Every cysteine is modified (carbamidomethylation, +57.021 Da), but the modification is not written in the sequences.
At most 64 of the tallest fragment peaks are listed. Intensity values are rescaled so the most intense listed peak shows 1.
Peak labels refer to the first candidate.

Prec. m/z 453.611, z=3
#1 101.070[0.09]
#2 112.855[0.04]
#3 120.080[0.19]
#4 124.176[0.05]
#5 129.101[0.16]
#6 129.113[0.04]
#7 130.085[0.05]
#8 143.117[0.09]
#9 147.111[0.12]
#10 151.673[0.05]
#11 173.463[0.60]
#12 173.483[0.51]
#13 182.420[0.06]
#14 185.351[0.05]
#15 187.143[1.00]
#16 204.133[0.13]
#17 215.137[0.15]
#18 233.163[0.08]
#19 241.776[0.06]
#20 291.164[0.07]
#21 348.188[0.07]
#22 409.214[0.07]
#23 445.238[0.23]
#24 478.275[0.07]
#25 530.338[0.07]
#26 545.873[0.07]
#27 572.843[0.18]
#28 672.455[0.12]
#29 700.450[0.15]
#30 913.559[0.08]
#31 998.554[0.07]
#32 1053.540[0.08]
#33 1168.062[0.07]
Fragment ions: 147.111 [y1] | 204.133 [y2] | 291.164 [y3] | 348.188 [y4] | 445.238 [y5] | 572.843 [y11++] | 215.137 [b2] | 129.101 [y1-H2O] | 130.085 [y1-NH3] | 187.143 [a2] | 530.338 [int FILR] | 120.080 [immonium F] | 129.113 [immonium R]
Peptide: TLFILRGLPGSGK
Posterior probability: 0.99
PTMs: none; Elemental formula: C63H107N17O16; Theoretical neutral mass: 1357.8082 Da; Share of listed intensity explained: 50%; Backbone bonds with an ion: 6 of 12; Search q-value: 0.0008; Protein: 2',3'-cyclic-nucleotide 3'-phosphodiesterase (CNP, P09543); Protein's organism: Homo sapiens; Order not shown by the fragments: T1-L2, F3-L8

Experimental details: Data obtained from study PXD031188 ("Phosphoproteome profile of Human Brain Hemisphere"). The sample was prepared from Homo sapiens. The sample: material: brain, frontal cortex; hemisphere: right; extract: TiO2 phosphopeptide enrichment. Digestion enzyme: trypsin. Fragmentation was carried out by HCD, with Orbitrap Fusion as the instrument.